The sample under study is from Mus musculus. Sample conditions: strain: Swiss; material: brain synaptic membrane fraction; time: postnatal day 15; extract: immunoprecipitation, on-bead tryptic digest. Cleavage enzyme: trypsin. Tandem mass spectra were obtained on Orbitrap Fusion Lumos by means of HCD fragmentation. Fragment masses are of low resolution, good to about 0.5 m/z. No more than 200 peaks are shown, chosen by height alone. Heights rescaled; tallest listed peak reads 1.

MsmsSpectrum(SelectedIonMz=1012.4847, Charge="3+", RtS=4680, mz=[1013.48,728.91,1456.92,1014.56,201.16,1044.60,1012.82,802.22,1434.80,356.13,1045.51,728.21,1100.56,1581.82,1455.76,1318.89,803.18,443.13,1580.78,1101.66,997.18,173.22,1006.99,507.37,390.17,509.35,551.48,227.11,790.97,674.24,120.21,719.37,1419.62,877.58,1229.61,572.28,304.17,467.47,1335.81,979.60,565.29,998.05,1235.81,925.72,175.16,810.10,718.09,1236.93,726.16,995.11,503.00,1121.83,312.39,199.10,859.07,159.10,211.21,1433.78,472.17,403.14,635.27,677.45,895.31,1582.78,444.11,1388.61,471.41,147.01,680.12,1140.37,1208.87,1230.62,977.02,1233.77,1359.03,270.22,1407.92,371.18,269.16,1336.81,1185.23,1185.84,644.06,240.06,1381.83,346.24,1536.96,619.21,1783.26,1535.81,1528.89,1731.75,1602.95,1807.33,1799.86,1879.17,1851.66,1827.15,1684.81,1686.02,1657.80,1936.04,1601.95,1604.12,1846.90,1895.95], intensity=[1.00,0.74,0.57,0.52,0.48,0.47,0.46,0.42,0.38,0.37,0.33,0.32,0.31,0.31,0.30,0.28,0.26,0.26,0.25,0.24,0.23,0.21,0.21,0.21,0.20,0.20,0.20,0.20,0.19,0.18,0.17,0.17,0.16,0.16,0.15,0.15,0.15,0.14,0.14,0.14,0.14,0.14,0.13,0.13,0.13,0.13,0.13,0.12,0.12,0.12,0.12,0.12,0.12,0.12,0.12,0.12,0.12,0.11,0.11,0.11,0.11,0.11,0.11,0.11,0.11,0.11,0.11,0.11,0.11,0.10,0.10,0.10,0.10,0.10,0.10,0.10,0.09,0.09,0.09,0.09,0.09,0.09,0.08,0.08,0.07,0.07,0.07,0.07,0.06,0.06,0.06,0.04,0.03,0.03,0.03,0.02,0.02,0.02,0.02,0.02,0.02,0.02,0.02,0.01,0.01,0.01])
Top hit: SLAESELRSAPYEFPEESPIEQLEER (99%)
Chemical formula: C132H203N33O49
Theoretical neutral mass: 3034.4407 Da
Cleavages seen: 12 of 25
From protein: AMP deaminase 2 (Ampd2, Q9DBT5)
Residues: 79-104
Neutral mass: 3034.432 Da
Residues the ladder does not order: S1-L2, A3-A10, P11-Y12, P19-E21, Q22-E24
Fragment ions:
imm F: 120.21
a2: 173.22
y1: 175.16
b2: 201.16
y2: 304.17
y8^2: 507.37
y5: 674.24
y11^2: 680.12
b14^2: 790.97
y13^2: 802.22
b10: 1044.60
b10 isotope: 1045.51
y9: 1100.56
y9 isotope: 1101.66
y10: 1229.61
y10 isotope: 1230.62
b13: 1433.78
y12: 1455.76
b14: 1580.78
b14 isotope: 1581.82
y13: 1602.95
y13 isotope: 1604.12
y14: 1731.75
b17: 1936.04